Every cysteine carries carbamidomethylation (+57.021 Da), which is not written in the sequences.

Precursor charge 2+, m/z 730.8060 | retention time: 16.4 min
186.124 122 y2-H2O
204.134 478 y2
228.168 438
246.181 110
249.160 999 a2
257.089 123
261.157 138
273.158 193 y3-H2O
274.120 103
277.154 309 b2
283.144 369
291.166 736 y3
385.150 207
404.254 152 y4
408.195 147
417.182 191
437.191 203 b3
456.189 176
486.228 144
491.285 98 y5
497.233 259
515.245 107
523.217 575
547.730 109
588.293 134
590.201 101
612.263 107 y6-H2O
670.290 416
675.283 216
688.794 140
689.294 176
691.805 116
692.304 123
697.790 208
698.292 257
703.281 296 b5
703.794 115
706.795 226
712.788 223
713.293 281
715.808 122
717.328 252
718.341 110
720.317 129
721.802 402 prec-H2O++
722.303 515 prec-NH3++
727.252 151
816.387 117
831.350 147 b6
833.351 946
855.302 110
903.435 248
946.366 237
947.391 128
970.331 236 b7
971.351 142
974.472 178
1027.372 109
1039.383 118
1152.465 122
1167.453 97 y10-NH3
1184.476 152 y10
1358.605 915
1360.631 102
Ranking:
  YICEHQDSISGK and an aluminium ion in place of three protons (+23.958 Da), position not fixed by the fragments (0.90)
Measured neutral mass: 1459.597 Da

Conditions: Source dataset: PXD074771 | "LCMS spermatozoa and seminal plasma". In terms of species, the sample is from Equus caballus. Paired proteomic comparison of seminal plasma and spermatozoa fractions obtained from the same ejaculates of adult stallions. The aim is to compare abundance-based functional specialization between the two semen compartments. Sample details: material: spermatozoa (semen pellet). For digestion, trypsin was used. Data were collected with HCD fragmentation on Q Exactive HF.